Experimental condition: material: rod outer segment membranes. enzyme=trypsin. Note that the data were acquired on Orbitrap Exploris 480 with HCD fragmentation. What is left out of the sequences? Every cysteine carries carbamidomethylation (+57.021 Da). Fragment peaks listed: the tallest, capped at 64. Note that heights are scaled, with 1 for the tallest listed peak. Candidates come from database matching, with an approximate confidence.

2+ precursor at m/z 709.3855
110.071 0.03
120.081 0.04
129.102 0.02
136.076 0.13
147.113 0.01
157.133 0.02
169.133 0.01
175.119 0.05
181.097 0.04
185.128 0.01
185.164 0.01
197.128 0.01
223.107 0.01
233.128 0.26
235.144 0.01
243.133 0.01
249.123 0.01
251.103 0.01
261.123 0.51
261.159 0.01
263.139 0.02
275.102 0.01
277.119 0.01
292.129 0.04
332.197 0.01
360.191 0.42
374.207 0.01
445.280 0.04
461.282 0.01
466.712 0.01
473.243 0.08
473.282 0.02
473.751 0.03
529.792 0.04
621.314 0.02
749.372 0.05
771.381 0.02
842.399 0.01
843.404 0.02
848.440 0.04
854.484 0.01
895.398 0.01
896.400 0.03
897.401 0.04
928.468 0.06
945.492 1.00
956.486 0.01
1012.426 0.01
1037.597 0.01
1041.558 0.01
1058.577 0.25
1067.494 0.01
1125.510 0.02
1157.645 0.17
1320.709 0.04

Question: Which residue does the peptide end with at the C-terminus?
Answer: Arginine [R].

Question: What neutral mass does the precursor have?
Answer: Using (m/z − 1.00728) × 2, the mass is 1416.756 Da.

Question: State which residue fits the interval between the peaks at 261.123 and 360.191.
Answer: The gap equals 99.068 and corresponds to valine (V), which has a residue mass of 99.068.

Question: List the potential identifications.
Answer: PYVLPVQCTGKR
Probability: 0.99
Other possibilities: nothing close

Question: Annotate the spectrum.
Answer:
136.076,immonium Y
169.133,internal PV-CO
175.119,y1
197.128,internal PV
233.128,a2
235.144,internal YV-CO
261.123,b2
263.139,internal YV
332.197,a3
360.191,b3
461.282,y4
529.792,y9++
621.314,y5
749.372,y6
848.440,y7
928.468,y8-NH3
945.492,y8
1041.558,y9-NH3
1058.577,y9
1157.645,y10
1320.709,y11

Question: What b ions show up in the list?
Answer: b2 and b3.

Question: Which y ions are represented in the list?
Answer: y1, y4, y5, y6, y7, y8, y9, y10 and y11.